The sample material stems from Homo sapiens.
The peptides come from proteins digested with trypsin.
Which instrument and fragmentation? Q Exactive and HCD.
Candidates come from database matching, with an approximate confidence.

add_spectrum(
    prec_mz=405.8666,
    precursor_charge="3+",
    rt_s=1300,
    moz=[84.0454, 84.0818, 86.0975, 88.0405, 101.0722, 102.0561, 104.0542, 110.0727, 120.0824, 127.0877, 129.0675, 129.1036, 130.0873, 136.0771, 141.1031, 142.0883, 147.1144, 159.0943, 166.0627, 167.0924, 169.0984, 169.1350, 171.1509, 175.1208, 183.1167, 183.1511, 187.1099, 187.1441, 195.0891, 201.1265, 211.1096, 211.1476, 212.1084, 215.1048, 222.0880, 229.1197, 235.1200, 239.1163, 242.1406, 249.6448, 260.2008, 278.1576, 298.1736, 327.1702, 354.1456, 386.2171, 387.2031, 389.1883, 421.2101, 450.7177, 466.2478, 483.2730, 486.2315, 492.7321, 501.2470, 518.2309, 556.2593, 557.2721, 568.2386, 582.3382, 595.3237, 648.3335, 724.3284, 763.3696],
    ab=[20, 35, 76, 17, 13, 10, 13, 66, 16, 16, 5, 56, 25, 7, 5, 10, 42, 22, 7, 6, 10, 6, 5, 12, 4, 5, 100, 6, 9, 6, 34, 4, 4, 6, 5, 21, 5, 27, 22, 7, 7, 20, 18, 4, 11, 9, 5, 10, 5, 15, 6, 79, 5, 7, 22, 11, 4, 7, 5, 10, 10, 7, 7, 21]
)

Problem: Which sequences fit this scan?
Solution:
* DVTHDLQEMK: very strong, 99%

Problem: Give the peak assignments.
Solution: 147.1144 (y1) | 278.1576 (y2) | 648.3335 (y5) | 763.3696 (y6) | 450.7177 (y7++) | 501.2470 (y8++) | 215.1048 (b2) | 568.2386 (b5) | 129.1036 (y1-H2O) | 130.0873 (y1-NH3) | 389.1883 (y3-H2O) | 518.2309 (y4-NH3) | 492.7321 (y8-NH3++) | 88.0405 (a1) | 187.1099 (a2) | 201.1265 (int. VT) | 229.1197 (int. DL) | 239.1163 (int. TH) | 354.1456 (int. THD) | 84.0454 (E-H2O immonium) | 84.0818 (K-NH3 immonium) | 86.0975 (L/I immonium) | 101.0722 (Q immonium) | 102.0561 (E immonium) | 104.0542 (M immonium) | 110.0727 (H immonium)

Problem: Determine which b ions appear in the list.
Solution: b2 and b5.

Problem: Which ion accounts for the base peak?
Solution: m/z 187.1099 = a2; the first 2 residues (DV), charge 1+, minus CO.